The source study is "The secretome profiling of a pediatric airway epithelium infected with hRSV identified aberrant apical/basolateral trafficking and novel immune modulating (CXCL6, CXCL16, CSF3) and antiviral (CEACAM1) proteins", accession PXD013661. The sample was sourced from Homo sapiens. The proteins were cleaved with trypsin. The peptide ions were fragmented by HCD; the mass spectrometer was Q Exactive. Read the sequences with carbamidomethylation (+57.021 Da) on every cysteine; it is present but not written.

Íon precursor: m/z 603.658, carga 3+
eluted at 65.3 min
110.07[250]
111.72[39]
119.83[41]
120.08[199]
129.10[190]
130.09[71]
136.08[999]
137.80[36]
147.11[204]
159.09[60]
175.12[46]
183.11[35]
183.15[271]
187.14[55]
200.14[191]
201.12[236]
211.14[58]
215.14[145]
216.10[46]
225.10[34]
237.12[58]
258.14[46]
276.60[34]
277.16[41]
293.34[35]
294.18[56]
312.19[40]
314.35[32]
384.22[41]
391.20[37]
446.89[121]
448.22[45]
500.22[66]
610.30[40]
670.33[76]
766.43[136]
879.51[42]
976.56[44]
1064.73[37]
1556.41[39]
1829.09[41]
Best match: HSQFIGYPITLYLEK
Posterior probability: 65%
Competing matches: HSQFLGYPITLYLEK 30%
The I/L forms fit the peaks equally well.
Observed mass: 1807.952 Da
Fragment annotation (best match):
110.07,H immonium
120.08,F immonium
129.10,y1-H2O
130.09,y1-NH3
136.08,Y immonium
147.11,y1
183.15,int. PI-CO
187.14,int. IT-CO
211.14,int. PI
215.14,int. IT
216.10,int. SQ
225.10,b2
258.14,y2-H2O
277.16,int. LY
294.18,int. PIT-H2O
312.19,int. PIT
500.22,b4
670.33,b6
766.43,y6
879.51,y7
976.56,y8